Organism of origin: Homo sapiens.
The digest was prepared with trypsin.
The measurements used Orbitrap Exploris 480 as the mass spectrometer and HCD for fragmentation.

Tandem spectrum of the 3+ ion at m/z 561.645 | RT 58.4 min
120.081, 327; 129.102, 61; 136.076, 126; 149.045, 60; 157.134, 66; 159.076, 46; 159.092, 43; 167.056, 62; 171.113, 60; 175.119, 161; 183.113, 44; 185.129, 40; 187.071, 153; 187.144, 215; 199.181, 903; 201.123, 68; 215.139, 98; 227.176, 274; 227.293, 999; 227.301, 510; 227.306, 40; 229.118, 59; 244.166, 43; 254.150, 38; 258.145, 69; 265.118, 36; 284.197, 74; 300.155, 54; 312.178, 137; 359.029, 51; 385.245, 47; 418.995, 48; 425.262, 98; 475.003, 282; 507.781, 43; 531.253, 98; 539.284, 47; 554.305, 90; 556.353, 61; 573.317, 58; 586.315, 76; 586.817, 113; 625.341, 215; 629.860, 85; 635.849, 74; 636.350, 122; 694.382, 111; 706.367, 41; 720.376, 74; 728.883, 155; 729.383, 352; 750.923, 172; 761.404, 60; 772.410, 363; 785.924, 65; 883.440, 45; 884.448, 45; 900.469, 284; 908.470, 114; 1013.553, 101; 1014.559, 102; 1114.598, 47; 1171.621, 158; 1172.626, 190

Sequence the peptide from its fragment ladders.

Taking the precursor at m/z 561.645 with its charge of 3+, we get a neutral mass of 1681.913 Da.

Take water plus a proton (19.018) as the start and read the y series from the C-terminus:
y1 175.119: +156.101 = R
y2 312.178: +137.059 = H
y3 425.262: +113.084 = L/I
y4 554.305: +129.043 = E
y5 625.341: +71.036 = A
y6 772.410: +147.069 = F
y7 900.469: +128.059 = Q
y8 1013.553: +113.084 = L/I
y9 1114.598: +101.045 = T
y10 1171.621: +57.023 = G
Gap from the last y ion to MH+: 511.30 = a gap of unknown composition

b ladder from the N-terminus, baseline proton = 1.007:
b2 227.176: +226.169 = tentatively L/I + L/I
b3 284.197: +57.021 = G

From b 284.197, y 1171.621 and the neutral mass: 228.11 = a gap that fits D + L/I, or E + V, or M + P (order open)

Result: {226.169}G{228.11}GTLQFAELHR, incomplete where a mass is shown. I and L are not distinguished.

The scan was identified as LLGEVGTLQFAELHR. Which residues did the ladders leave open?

226.169 Da is LL, whose residues add up to 226.168.
228.11 Da is EV, whose residues add up to 228.111.
Total: 1681.915 Da calculated, 1681.913 Da from the precursor.

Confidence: very strong, 99%
Ions assigned: y1 = 175.119 | y2 = 312.178 | y3 = 425.262 | y4 = 554.305 | y5 = 625.341 | y6 = 772.410 | y7 = 900.469 | y8 = 1013.553 | y9 = 1114.598 | y10 = 1171.621 | y10 2+ = 586.315 | y11 2+ = 635.849 | y13 2+ = 728.883 | b2 = 227.176 | b3 = 284.197 | y7-NH3 = 883.440 | a2 = 199.181 | GT internal = 159.076 | LG internal = 171.113 | GE internal = 187.071 | TL-CO internal = 187.144 | EV-CO internal = 201.123 | TL internal = 215.139 | EV internal = 229.118 | VGT internal = 258.145 | LGE internal = 300.155 | F immonium = 120.081 | y7-NH3 M+1 = 884.448 | y8 M+1 = 1014.559 | y10 M+1 = 1172.626